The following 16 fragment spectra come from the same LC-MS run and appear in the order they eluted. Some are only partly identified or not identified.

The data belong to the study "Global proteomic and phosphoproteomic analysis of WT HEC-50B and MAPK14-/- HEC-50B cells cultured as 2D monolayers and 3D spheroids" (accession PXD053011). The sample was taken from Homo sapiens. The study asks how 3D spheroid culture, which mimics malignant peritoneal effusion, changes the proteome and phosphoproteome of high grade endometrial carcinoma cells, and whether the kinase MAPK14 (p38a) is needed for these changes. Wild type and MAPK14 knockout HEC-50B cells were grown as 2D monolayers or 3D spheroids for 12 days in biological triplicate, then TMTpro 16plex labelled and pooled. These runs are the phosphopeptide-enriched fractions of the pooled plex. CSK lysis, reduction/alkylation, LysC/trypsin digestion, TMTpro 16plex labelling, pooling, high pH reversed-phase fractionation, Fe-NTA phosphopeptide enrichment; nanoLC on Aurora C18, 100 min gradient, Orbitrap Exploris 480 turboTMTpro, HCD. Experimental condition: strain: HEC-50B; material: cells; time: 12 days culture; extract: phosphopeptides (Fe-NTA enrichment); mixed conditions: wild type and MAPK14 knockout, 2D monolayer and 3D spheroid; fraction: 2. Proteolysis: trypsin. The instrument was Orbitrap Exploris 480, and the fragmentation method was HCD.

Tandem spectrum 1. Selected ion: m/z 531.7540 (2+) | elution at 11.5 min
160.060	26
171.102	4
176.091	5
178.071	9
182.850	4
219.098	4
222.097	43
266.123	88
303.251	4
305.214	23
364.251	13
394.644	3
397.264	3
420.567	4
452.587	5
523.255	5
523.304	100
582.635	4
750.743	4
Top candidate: unassigned

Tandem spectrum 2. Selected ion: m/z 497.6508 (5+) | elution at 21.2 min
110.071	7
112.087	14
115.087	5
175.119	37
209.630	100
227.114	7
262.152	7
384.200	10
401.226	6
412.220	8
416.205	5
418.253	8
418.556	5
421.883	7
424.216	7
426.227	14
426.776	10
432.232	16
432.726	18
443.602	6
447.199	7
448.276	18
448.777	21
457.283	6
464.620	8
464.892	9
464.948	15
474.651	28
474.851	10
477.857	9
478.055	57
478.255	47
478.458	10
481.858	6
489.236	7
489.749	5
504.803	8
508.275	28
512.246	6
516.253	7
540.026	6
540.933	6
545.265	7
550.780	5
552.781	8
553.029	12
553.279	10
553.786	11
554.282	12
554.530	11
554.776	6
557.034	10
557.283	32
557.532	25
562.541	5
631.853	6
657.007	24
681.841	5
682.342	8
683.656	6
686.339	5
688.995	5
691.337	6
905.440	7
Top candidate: no confident match

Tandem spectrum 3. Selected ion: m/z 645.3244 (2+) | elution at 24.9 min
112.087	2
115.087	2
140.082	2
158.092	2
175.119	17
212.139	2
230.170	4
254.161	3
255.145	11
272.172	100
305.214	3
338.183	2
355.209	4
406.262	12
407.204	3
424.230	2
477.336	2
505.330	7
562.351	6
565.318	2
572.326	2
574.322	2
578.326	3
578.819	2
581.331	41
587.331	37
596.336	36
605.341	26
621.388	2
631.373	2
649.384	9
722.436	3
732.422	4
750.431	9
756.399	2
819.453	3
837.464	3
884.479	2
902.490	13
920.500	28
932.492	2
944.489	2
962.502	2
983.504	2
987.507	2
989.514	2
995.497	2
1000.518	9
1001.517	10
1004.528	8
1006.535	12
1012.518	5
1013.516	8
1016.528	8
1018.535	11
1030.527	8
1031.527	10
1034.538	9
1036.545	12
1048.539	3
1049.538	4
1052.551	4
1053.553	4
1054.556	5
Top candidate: (+304.21)-TVGSTST(+79.97)PR
Posterior probability: 99%
Calculated monoisotopic mass: 1288.6349 Da
Error: -0.5 ppm
Cleavages seen: 8 of 8
Taxon: Homo sapiens
Fragment matches:
112.087: imm(R-17)
158.092: y1-17
175.119: y1
254.161: y2-18
255.145: y2-17
272.172: y2
305.214: intact tag
355.209: y3-98
406.262: b1
477.336: a2
505.330: b2
562.351: b3
596.336: prec-98^2
621.388: a4
631.373: b4-18
649.384: b4
722.436: a5
732.422: b5-18
750.431: b5
819.453: b6-18
837.464: b6
920.500: b7-98

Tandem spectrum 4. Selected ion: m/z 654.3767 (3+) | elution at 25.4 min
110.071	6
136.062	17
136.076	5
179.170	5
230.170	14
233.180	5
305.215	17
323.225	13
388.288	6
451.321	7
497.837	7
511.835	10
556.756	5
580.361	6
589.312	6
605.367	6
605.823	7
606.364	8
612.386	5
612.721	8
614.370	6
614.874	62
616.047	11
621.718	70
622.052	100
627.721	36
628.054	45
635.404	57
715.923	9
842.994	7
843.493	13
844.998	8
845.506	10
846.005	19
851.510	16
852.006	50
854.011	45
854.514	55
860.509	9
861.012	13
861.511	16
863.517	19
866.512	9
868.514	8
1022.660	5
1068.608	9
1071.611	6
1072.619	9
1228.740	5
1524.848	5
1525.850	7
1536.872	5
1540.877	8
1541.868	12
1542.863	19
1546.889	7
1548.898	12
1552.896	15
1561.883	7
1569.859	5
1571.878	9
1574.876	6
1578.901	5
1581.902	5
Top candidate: (+304.21)-K(+304.21)REHS(+79.97)PSK(+304.21)
Posterior probability: 90%
Calculated monoisotopic mass: 1960.1077 Da
Error: +0.3 ppm
Cleavages seen: 4 of 7
Taxon: Homo sapiens
Fragment matches:
110.071: imm(H)
305.215: intact tag
451.321: y1
511.835: b3^2
580.361: b4^2
614.874: b5-98^2
621.718: prec-98^3
622.052: prec-98^3+i
635.404: y3
1022.660: b3
1228.740: b5-98

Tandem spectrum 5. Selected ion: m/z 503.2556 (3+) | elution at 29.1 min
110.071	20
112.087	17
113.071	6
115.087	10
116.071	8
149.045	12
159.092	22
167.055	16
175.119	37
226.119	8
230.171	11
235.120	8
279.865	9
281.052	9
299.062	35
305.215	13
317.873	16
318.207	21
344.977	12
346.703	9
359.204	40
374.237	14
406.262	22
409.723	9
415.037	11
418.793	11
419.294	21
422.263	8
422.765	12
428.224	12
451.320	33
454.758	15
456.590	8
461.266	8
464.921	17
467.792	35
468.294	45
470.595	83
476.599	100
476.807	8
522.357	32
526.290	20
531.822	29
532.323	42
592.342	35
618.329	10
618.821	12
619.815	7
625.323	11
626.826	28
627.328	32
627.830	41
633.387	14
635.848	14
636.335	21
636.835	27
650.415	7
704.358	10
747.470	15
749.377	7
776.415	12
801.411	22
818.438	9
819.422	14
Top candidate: (+304.21)-TWPHRS(+79.97)PSR
Posterior probability: 98%
Calculated monoisotopic mass: 1506.7418 Da
Error: +2.1 ppm
Cleavages seen: 4 of 8
Taxon: Homo sapiens
Fragment matches:
110.071: imm(H)
112.087: imm(R-17)
159.092: imm(W)
175.119: y1
305.215: intact tag
359.204: y3
406.262: b1
409.723: y7-98^2
428.224: y4-98
470.595: prec-98^3
526.290: b6-98^2
592.342: b2
618.329: b8-98^2
818.438: y7-98

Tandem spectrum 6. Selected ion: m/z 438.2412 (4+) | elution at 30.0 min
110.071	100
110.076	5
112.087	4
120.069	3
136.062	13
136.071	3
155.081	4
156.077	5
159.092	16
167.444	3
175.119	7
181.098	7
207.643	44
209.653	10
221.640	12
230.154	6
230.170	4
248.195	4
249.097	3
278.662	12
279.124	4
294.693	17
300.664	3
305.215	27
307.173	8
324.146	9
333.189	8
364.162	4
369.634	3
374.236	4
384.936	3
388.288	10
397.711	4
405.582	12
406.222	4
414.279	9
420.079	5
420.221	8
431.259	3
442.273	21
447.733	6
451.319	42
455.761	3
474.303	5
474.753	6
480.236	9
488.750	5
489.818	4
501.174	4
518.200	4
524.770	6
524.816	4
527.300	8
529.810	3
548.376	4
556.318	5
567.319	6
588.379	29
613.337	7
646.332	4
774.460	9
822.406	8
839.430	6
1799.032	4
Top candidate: (+304.21)-HNGPEHWHK(+304.21)
Posterior probability: 99%
Calculated monoisotopic mass: 1748.9356 Da
Error: +0.0 ppm
Cleavages seen: 7 of 8
Fragment matches:
110.071: imm(H)
155.081: internal GP
159.092: imm(W)
221.640: b1^2
278.662: b2^2
294.693: y2^2
305.215: intact tag
307.173: b3^2
324.146: internal HW
364.162: internal PEH
414.279: a1
420.221: b5^2
442.273: b1
451.319: y1
480.236: b6-17^2
488.750: b6^2
556.318: b2
588.379: y2
613.337: b3
646.332: y8-17^2
774.460: y3
822.406: b5-17
839.430: b5

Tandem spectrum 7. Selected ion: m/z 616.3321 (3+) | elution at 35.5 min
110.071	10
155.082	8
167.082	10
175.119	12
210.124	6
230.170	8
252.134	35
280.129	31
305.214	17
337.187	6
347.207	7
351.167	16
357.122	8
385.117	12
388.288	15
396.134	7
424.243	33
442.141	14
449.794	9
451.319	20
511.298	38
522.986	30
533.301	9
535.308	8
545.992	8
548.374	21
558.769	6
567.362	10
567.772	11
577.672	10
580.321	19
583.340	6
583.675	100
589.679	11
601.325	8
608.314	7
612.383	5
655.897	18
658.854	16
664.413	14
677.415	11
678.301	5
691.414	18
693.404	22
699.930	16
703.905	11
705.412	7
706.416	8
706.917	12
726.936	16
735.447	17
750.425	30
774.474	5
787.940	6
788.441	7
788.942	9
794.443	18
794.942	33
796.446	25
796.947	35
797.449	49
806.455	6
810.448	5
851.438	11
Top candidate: (+42.01)-AS(+79.97)PAASSVRPPRPK(+304.21)
Posterior probability: 90%
Calculated monoisotopic mass: 1845.9787 Da
Error: -2.3 ppm
Cleavages seen: 7 of 13
Taxon: Homo sapiens
Fragment matches:
280.129: b3-98
305.214: intact tag
351.167: b4-98
449.794: y5^2
451.319: y1
522.986: y12^3
548.374: y2
583.675: prec-98^3
601.325: b12-98^2
612.383: y8-17^2
655.897: y9-17^2
664.413: y9^2
691.414: y10-17^2
699.930: y10^2
726.936: y11-17^2
735.447: y11^2
851.438: b9-98

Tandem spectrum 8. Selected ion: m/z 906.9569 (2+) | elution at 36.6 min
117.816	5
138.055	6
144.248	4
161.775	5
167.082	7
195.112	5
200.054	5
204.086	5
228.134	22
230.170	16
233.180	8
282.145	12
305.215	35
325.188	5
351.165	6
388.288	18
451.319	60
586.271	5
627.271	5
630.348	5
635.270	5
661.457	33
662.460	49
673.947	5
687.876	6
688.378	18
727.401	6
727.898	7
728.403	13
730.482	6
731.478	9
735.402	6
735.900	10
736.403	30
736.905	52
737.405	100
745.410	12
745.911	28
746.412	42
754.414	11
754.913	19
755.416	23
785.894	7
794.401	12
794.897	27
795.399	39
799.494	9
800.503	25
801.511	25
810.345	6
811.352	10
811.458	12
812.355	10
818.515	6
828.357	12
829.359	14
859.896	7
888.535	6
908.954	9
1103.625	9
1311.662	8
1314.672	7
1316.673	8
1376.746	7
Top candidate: no reliable match

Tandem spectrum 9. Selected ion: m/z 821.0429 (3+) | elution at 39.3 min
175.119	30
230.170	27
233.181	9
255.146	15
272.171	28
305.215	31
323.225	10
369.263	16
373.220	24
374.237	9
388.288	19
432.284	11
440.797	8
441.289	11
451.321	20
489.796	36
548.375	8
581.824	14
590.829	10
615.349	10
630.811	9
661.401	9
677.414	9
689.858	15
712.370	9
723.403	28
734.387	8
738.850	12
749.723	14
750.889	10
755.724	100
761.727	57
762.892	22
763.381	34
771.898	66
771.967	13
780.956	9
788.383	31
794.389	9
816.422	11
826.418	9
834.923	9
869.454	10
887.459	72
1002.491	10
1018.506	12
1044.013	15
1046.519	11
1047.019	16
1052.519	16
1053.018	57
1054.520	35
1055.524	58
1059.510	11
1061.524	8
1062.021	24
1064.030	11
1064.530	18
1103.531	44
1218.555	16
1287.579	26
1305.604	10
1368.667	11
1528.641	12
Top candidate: (+304.21)-K(+304.21)GS(+79.97)DS(+79.97)DTDASNLETPR
Posterior probability: 99%
Calculated monoisotopic mass: 2460.1068 Da
Error: +0.0 ppm
Cleavages seen: 10 of 15
Taxon: Homo sapiens
Fragment matches:
175.119: y1
255.146: y2-17
272.171: y2
305.215: intact tag
369.263: b1^2
373.220: y3
432.284: b3-98^2
489.796: b4-98^2
615.349: y5
630.811: b6-98^2
712.370: y6-17
738.850: b8-98^2
788.383: prec-98^3
816.422: y7
869.454: y8-18
887.459: y8
1002.491: y9
1103.531: y10
1218.555: y11
1287.579: y12-98

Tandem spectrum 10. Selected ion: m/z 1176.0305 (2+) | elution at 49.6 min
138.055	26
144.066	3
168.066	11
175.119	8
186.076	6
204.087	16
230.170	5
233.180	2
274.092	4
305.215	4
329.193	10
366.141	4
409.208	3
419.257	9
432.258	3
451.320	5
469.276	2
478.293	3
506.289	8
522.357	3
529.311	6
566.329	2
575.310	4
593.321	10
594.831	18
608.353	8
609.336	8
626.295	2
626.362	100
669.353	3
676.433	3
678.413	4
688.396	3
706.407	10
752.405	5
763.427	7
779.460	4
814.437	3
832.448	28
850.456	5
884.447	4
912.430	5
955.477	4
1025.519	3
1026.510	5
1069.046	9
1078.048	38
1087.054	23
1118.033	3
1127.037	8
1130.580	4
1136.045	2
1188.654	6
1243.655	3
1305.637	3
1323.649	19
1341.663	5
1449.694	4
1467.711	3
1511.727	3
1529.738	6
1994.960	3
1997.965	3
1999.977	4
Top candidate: (+304.21)-NSSLGS(+79.97)PSNLC(+57.02)GS(+79.97)PPGSIR
Posterior probability: 90%
Alternatives: (+304.21)-NSSLGSPS(+79.97)NLC(+57.02)GS(+79.97)PPGSIR (prob. 5%)
Calculated monoisotopic mass: 2350.0350 Da
Error: +4.9 ppm
Cleavages seen: 9 of 18
Taxon: Homo sapiens
Fragment matches (first sequence):
175.119: y1
305.215: intact tag
419.257: b1
432.258: y4
478.293: a2
506.289: b2
529.311: y5
575.310: b3-18
593.321: b3
608.353: y6-18
609.336: y6-17
626.362: y6
678.413: a4
688.396: b4-18
706.407: b4
752.405: y8-98
763.427: b5
832.448: b6-98
1025.519: y10-98
1127.037: prec-98^2
1130.580: b9-98
1243.655: b10-98

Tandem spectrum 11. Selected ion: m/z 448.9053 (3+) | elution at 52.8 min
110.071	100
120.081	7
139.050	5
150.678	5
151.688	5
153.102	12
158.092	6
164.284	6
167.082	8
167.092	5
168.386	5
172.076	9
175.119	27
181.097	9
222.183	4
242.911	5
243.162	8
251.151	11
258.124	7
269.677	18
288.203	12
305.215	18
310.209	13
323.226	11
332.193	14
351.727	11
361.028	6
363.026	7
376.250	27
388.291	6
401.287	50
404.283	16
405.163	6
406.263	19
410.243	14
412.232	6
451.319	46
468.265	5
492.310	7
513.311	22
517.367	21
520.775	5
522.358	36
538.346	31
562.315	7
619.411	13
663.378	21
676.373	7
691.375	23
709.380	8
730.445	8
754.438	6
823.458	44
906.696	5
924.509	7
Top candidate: (+304.21)-TSS(+79.97)FHLLR
Posterior probability: 70%
Alternatives: (+304.21)-TS(+79.97)SFHLLR (prob. 25%)
Taxon: Homo sapiens
Fragment matches (first sequence):
110.071: imm(H)
120.081: imm(F)
158.092: y1-17
175.119: y1
269.677: y4^2
288.203: y2
305.215: intact tag
401.287: y3
406.263: b1
538.346: y4
562.315: b3-98
709.380: b4-98
754.438: y6-98

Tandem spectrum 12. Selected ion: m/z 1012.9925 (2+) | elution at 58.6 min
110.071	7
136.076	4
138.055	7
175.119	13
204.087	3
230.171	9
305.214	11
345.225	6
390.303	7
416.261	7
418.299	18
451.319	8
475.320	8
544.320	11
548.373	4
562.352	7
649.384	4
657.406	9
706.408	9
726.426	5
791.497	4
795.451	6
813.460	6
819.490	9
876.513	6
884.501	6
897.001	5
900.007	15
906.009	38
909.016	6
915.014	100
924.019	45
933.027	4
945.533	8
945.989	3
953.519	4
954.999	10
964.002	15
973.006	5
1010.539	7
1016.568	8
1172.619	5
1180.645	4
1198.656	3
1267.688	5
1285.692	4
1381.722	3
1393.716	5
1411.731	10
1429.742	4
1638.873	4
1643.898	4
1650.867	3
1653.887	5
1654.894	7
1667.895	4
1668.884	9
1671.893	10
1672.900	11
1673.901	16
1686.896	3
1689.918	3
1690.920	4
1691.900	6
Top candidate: (+304.21)-LGSSGLGS(+79.97)ASS(+79.97)IQAAVR
Posterior probability: 90%
Alternatives: (+304.21)-LGSSGLGS(+79.97)AS(+79.97)SIQAAVR (prob. 5%)
Calculated monoisotopic mass: 2023.9665 Da
Error: +1.9 ppm
Cleavages seen: 12 of 16
Taxon: Homo sapiens
Fragment matches (first sequence):
175.119: y1
305.214: intact tag
345.225: y3
390.303: a1
416.261: y4
418.299: b1
475.320: b2
544.320: y5
562.352: b3
649.384: b4
657.406: y6
706.408: b5
726.426: y7-98
791.497: a6
813.460: y8-98
819.490: b6
876.513: b7
884.501: y9-98
945.533: b8-98
964.002: prec-98^2
1016.568: b9-98

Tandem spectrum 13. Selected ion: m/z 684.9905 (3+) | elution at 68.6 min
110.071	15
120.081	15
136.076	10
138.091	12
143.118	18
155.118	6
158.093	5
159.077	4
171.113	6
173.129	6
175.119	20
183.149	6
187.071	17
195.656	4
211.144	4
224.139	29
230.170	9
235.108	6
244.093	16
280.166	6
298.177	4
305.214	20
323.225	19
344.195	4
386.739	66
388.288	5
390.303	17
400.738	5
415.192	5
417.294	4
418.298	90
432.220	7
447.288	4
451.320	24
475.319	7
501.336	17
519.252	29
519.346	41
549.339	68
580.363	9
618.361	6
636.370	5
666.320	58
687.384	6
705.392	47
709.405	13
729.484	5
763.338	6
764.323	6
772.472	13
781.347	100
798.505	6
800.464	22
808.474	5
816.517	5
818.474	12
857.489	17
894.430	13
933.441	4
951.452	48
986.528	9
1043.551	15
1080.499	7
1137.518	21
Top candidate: (+304.21)-IMSS(+79.97)IGEGIDFSQER
Posterior probability: 95%
Calculated monoisotopic mass: 2051.9560 Da
Error: -3.1 ppm
Cleavages seen: 12 of 14
Taxon: Homo sapiens
Fragment matches:
120.081: imm(F)
143.118: internal IG-28
158.093: y1-17
159.077: internal GE-28
171.113: internal IG
175.119: y1
187.071: internal GE
235.108: internal FS
244.093: internal GEG
305.214: intact tag
390.303: a1
415.192: y3-17
418.298: b1
432.220: y3
519.252: y4
549.339: b2
618.361: b3-18
636.370: b3
666.320: y5
705.392: b4-98
763.338: y6-18
764.323: y6-17
781.347: y6
818.474: b5-98
894.430: y7
933.441: y8-18
951.452: y8
1080.499: y9
1137.518: y10

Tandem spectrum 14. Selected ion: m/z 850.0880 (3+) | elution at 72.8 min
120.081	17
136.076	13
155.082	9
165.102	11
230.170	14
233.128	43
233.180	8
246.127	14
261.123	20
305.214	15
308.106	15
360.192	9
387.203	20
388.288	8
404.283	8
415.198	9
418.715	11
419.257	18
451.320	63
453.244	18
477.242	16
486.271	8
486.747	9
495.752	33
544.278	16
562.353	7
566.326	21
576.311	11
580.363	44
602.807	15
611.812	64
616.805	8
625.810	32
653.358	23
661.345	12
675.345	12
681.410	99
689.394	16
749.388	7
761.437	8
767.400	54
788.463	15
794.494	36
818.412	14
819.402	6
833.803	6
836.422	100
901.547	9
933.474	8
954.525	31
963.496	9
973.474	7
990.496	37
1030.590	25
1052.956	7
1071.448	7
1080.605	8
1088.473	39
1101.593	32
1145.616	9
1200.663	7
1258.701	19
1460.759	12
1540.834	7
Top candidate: (+304.21)-NFSNS(+79.97)PGPYVFC(+57.02)ITEK(+304.21)
Posterior probability: 99%
Calculated monoisotopic mass: 2547.2366 Da
Error: +2.2 ppm
Cleavages seen: 12 of 15
Taxon: Homo sapiens
Fragment matches:
120.081: imm(F)
136.076: imm(Y)
155.082: internal PG
233.128: internal PY-28
261.123: internal PY
305.214: intact tag
308.106: internal FC(+57.02)
360.192: internal PYV
415.198: internal PGPY
419.257: b1
451.320: y1
562.353: y2-18
566.326: b2
580.363: y2
653.358: b3
681.410: y3
749.388: b4-18
767.400: b4
794.494: y4
836.422: b5-98
933.474: b6-98
954.525: y5
990.496: b7-98
1071.448: b7-17
1088.473: b7
1101.593: y6
1200.663: y7
Apparently also in the isolation window: (+304.21)-VLEDSDLK(+304.21)K(+304.21)SDIDEIVLVGGSTR (4+, m/z 850.99): y5 477.242, y6 576.311, y7 689.394, b4 761.437, y8 788.463, y9 901.547, b6 963.496, y10 1030.590, y11 1145.616, y12 1258.701, y14 1460.759

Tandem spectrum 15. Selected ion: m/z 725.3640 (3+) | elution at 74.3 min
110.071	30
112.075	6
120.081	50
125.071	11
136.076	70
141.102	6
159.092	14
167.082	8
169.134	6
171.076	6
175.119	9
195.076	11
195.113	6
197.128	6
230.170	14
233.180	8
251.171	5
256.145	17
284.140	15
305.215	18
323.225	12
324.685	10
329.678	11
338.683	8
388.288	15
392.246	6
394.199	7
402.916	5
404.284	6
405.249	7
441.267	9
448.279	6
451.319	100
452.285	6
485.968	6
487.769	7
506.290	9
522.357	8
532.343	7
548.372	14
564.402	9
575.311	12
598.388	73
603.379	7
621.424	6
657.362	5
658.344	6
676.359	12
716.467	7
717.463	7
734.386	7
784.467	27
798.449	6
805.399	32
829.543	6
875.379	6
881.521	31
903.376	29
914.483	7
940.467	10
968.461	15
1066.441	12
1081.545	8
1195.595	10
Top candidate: (+304.21)-SNS(+79.97)TEYLNPWFK(+304.21)
Posterior probability: 90%
Alternatives: (+304.21)-SNST(+79.97)EYLNPWFK(+304.21) (prob. 10%)
Calculated monoisotopic mass: 2173.0742 Da
Error: -1.9 ppm
Cleavages seen: 8 of 11
Taxon: Homo sapiens
Fragment matches (first sequence):
120.081: imm(F)
136.076: imm(Y)
159.092: imm(W)
256.145: internal PW-28
284.140: internal PW
305.215: intact tag
392.246: b1
441.267: y4^2
451.319: y1
506.290: b2
575.311: b3-98
598.388: y2
676.359: b4-98
784.467: y3
805.399: b5-98
875.379: a5
881.521: y4
903.376: b5
968.461: b6-98
1066.441: b6
1081.545: b7-98
1195.595: b8-98

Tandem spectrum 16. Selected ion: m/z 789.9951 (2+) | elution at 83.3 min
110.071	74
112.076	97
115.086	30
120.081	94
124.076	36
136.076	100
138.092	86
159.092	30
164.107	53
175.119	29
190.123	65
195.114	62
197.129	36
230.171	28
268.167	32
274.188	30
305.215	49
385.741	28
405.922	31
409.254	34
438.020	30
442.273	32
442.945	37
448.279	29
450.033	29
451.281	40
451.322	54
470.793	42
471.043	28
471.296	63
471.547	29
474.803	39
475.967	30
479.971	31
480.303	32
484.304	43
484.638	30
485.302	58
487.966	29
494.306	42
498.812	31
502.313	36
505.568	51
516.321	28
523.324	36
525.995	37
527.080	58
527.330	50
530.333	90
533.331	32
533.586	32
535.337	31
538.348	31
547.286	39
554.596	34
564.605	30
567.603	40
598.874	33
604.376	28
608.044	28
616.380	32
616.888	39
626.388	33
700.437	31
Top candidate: (+304.21)-QPTK(+304.21)ELVR
Posterior probability: 55%
Fragment matches:
175.119: y1
274.188: y2
305.215: intact tag
474.803: y5^2
516.321: y4
530.333: b2